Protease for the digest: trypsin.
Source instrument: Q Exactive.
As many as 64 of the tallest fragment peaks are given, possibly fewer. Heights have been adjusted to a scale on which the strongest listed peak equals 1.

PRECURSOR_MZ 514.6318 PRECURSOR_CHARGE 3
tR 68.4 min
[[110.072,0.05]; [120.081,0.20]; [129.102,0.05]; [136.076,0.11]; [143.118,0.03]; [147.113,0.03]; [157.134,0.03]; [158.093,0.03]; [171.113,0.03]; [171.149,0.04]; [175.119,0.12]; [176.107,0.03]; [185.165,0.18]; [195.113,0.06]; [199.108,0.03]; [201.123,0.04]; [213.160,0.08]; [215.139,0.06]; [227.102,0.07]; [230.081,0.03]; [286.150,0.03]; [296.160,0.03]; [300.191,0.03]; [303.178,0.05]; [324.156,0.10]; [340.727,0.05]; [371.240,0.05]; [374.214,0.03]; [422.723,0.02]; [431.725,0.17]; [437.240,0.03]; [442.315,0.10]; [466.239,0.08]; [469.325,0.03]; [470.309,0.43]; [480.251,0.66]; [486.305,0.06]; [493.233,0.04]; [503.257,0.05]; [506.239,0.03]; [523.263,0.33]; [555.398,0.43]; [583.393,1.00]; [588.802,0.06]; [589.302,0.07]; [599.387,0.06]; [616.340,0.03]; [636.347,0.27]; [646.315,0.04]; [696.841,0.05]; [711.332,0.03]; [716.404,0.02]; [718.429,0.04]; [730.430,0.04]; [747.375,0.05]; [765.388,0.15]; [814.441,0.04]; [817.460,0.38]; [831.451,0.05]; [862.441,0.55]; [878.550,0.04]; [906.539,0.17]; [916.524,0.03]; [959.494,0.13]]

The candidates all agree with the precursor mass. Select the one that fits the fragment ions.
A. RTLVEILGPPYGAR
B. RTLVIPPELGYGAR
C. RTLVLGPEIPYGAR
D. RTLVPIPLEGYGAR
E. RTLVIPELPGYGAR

Option B, RTLVIPPELGYGAR.

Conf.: 99%
Matched peaks: Y immonium at 136.08 | int. LG-CO at 143.12 | y1-NH3 at 158.09 | int. LG at 171.11 | y1 at 175.12 | int. LV-CO at 185.17 | int. PP at 195.11 | int. PE-CO at 199.11 | int. LV at 213.16 | int. TL at 215.14 | int. PE at 227.10 | y3-NH3 at 286.15 | y3 at 303.18 | int. PPE at 324.16 | b6++ at 340.73 | b3 at 371.24 | y8-H2O++ at 422.72 | y8++ at 431.73 | int. IPPE at 437.24 | a4 at 442.32 | y4 at 466.24 | b4 at 470.31 | y9++ at 480.25 | y5-NH3 at 506.24 | y5 at 523.26 | a5 at 555.40 | b5 at 583.39 | y6 at 636.35 | y7-H2O at 747.38 | y7 at 765.39 | y8 at 862.44 | a8 at 878.55 | b8 at 906.54 | y9 at 959.49